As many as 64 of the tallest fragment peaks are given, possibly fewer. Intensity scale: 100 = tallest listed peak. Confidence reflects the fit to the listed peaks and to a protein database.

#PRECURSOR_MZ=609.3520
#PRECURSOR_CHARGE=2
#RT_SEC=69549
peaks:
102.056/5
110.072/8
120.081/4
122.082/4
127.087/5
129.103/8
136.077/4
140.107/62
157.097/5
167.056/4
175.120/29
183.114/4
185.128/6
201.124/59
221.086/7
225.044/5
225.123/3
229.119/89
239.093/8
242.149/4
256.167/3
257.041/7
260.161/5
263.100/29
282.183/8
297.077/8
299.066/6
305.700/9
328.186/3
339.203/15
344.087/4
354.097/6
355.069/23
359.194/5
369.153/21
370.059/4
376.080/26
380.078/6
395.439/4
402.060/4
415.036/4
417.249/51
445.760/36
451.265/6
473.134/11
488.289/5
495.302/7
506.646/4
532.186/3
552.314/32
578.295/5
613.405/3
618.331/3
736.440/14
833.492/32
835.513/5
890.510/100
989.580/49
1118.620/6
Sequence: VEVGPK(+56.03)TYIR
Certainty: strong
Mods: propionylation on K6 | Formula: C56H92N14O16 | Calculated monoisotopic mass: 1216.6816 Da | Error: +6.5 ppm | Species: Homo sapiens | Observed mass: 1216.689 Da
What each peak is:
y7 890.510
b2 229.119
a2 201.124
y6++ 417.249
y8 989.580
y7++ 445.760
y6 833.492
y4 552.314
y1 175.120
internal-GPK(+56.03) 339.203
y5 736.440
internal-VG-CO 129.103
internal-PK(+56.03) 282.183
y9 1118.620
y3 451.265
Imm-E 102.056
internal-VG 157.097
Imm-Y 136.077
b3 328.186

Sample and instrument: The sample is from Homo sapiens. Sample conditions: extract: histone enrichment, propionylation and phenyl isocyanate derivatisation. Cleaved with trypsin. Instrument | Q Exactive HF.